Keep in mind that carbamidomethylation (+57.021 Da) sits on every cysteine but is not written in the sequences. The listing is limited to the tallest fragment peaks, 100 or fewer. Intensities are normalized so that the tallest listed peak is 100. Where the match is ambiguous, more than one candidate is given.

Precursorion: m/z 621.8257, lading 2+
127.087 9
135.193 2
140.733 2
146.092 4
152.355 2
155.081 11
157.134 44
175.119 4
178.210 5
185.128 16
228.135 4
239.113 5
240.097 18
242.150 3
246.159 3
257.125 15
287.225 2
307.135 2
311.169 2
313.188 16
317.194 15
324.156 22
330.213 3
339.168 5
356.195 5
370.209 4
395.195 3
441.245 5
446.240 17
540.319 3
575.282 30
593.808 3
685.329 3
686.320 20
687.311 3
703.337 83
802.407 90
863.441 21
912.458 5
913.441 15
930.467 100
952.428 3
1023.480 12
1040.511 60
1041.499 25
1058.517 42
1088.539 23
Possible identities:
  ALQQVQEEAAR - secure, 99%
Mods: none
Calculated mass: 1241.6364 Da
Bond coverage: 9 of 10
Peak annotations: 157.134 = a2, 175.119 = y1, 185.128 = b2, 228.135 = int. QV, 242.150 = int. LQ, 246.159 = y2, 257.125 = int. QQ, 313.188 = b3, 317.194 = y3, 356.195 = int. QQV, 370.209 = int. LQQ, 441.245 = b4, 446.240 = y4, 540.319 = b5, 575.282 = y5, 685.329 = y6-18, 686.320 = y6-17, 703.337 = y6, 802.407 = y7, 912.458 = y8-18, 913.441 = y8-17, 930.467 = y8, 1040.511 = y9-18, 1041.499 = y9-17, 1058.517 = y9

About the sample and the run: Species in the dataset: Spodoptera frugiperda and Trichoplusia ni. The sample: strain: High Five; material: cells; extract: tryptic peptides, high pH reversed-phase prefractionated; method: MaxQuant Andromeda peak list, HCD FTMS. Protein digestion was performed with trypsin. Fragments with a clear isotope pattern were recalculated as singly charged ions.